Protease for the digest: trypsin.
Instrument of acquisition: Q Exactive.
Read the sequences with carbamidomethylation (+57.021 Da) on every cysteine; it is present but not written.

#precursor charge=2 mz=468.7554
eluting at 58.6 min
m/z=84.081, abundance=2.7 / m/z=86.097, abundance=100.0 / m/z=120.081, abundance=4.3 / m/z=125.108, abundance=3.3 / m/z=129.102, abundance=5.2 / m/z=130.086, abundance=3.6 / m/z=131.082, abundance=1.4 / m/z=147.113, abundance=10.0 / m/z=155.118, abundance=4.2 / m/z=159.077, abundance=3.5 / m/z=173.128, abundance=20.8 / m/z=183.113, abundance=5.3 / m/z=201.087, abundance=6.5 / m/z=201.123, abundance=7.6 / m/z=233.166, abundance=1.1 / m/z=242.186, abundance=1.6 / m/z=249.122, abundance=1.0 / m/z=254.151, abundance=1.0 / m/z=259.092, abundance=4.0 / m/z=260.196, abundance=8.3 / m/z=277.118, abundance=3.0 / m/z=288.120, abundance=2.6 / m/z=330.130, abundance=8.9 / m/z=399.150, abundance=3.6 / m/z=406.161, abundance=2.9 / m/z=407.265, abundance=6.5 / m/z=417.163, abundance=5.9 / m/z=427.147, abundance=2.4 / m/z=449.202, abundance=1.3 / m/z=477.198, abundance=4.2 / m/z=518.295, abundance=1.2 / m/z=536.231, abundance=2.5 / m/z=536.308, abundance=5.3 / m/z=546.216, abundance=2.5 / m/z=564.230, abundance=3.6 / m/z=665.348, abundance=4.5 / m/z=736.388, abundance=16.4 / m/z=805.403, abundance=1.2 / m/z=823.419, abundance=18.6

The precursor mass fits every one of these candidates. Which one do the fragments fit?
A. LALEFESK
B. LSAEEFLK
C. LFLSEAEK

Option B: LSAEEFLK.

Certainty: 99%
Fragment ions: imm. L/I (86.097) | a2 (173.128) | y7 (823.419) | y6 (736.388) | y1 (147.113) | int AEE (330.130) | y2 (260.196) | b2 (201.123) | y3 (407.265) | int AE (201.087) | int SAEE (417.163) | y4 (536.308) | b2-H2O (183.113) | y1-H2O (129.102) | y5 (665.348) | imm. F (120.081) | int AEEF (477.198) | int EE (259.092) | y1-NH3 (130.086) | int SA (159.077) | int EF (277.118) | int EEF (406.161) | imm. K-NH3 (84.081) | int SAE (288.120) | y2-H2O (242.186) | int SA-CO (131.082) | y4-H2O (518.295) | y7-H2O (805.403) | int EF-CO (249.122) | b3-H2O (254.151)